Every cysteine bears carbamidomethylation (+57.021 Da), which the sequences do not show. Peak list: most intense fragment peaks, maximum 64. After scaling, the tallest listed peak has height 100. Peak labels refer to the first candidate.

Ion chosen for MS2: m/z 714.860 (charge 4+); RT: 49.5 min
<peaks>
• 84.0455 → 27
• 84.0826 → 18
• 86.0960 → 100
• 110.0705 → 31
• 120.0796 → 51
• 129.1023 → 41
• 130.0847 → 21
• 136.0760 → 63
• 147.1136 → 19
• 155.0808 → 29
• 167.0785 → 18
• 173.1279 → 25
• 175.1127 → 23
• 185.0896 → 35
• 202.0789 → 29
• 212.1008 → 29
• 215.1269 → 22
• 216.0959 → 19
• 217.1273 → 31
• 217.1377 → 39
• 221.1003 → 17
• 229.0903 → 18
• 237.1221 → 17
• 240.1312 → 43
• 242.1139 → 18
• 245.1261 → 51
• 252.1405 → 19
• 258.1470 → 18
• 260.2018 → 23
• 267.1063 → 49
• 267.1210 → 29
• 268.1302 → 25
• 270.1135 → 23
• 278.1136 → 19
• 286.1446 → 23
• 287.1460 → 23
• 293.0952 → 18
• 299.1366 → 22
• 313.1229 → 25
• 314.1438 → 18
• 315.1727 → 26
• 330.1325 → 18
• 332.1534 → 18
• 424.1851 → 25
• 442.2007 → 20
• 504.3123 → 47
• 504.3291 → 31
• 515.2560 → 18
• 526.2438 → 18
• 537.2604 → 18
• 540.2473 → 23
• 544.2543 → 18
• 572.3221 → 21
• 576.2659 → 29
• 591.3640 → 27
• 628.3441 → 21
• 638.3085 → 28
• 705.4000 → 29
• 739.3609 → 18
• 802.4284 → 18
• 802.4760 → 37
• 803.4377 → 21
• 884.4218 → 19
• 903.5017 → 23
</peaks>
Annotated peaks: 147.1136 y1 | 260.2018 y2 | 504.3123 y4 | 591.3640 y5 | 705.4000 y6 | 802.4284 y7 | 903.5017 y8 | 258.1470 b3 | 572.3221 b6 | 129.1023 y1-H2O | 130.0847 y1-NH3 | 544.2543 y10-NH3^2+ | 240.1312 b3-H2O | 442.2007 b5-NH3 | 884.4218 b9-NH3 | 299.1366 internal PNS | 315.1727 internal LSN | 84.0826 immonium K-NH3 | 86.0960 immonium L/I | 120.0796 immonium F | 136.0760 immonium Y
Ranking:
1. GSLSNLNNTYNSITTTASNTPNSPFLK: 0.75
2. GSLNNLNSTYNSITTTASNTPNSPFLK: 0.15
More than one peptide fits the precursor and some of the fragments.
Observed mass: 2855.411 Da

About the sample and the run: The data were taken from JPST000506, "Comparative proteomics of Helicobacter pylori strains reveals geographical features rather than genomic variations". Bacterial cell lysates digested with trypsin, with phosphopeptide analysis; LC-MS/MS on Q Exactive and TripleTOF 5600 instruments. Experimental condition: organism: Helicobacter pylori. The protease used was trypsin.